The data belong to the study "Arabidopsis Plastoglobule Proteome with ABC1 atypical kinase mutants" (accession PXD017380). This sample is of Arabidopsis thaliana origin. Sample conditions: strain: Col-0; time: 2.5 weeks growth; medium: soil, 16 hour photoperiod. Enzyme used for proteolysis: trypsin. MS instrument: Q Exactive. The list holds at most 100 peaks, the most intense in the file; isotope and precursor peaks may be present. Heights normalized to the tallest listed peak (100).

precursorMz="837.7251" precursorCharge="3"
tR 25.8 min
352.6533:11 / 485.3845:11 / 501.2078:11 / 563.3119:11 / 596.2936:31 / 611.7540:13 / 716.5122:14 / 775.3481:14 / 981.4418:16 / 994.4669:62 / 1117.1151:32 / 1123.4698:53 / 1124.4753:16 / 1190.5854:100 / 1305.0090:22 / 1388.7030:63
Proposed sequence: RM[Oxidation]ESSPASSSSPTPVTDSSADSLAK (60%)
Observed mass: 2510.153 Da
Interpreted peaks:
1190.59 → y12
1388.70 → y14
994.47 → y10
1123.47 → b11
1124.48 → b11 iso1
981.44 → b20-17^2
775.35 → b7
352.65 → b6^2